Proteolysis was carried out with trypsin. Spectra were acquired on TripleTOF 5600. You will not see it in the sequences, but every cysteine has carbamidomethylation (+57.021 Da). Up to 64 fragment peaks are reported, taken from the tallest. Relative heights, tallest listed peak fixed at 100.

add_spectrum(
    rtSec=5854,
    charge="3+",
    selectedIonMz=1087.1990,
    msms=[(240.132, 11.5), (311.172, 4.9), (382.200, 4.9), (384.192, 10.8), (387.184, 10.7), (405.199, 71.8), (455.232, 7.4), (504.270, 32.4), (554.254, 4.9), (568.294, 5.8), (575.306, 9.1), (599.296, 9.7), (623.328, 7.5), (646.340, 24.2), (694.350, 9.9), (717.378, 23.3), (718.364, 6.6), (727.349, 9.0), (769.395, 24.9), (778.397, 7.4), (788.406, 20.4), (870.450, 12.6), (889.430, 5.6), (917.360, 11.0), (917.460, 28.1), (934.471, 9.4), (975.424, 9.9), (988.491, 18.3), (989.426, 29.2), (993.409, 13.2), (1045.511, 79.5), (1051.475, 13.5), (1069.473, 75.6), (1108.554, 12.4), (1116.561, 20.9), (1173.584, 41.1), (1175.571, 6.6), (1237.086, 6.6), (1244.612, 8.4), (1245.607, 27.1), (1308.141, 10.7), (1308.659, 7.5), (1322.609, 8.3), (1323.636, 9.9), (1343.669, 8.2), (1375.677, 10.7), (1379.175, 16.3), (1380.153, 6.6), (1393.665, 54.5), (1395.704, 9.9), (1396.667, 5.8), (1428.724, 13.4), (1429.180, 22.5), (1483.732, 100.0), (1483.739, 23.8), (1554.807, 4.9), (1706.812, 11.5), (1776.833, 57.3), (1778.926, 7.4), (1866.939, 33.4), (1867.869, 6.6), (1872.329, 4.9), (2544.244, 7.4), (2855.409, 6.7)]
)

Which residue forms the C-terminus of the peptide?
The residue is lysine (K).

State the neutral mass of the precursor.
Neutral mass: 3258.575 Da; formula: (m/z − 1.00728) × 3.

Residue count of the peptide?
35 residues long.

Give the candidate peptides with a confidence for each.
LQEDLGITAM(ox)SFAPSGAAPAAAGAGAEAAAAVEEK (99%)

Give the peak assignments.
y11 (1045.51); y3 (405.20); b18 (1776.83); b13 (1393.67); y13 (1173.58); y22 (1866.94); y4 (504.27); y9 (917.46); b7 (769.40); y6 (646.34); y17 (1483.74); y7 (717.38); y12 (1116.56); y8 (788.41); y10 (988.49); y31-NH3++ (1379.18); b8 (870.45); internal AAP (240.13); y3-H2O (387.18); b13-H2O (1375.68); b5 (599.30); y5 (575.31); y14 (1244.61); b12 (1322.61); b32 (2855.41); b11 (1175.57); y28-H2O++ (1237.09); internal AAPA (311.17); y18 (1554.81)

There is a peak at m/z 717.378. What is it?
The signal at m/z 717.378 is annotated y7: the last 7 residues (AAAVEEK), charge 1+.

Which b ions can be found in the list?
b5, b7, b8, b11, b12, b13, b18 and b32.

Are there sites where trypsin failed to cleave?
Zero missed sites.

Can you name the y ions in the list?
y3, y4, y5, y6, y7, y8, y9, y10, y11, y12, y13, y14, y17, y18 and y22.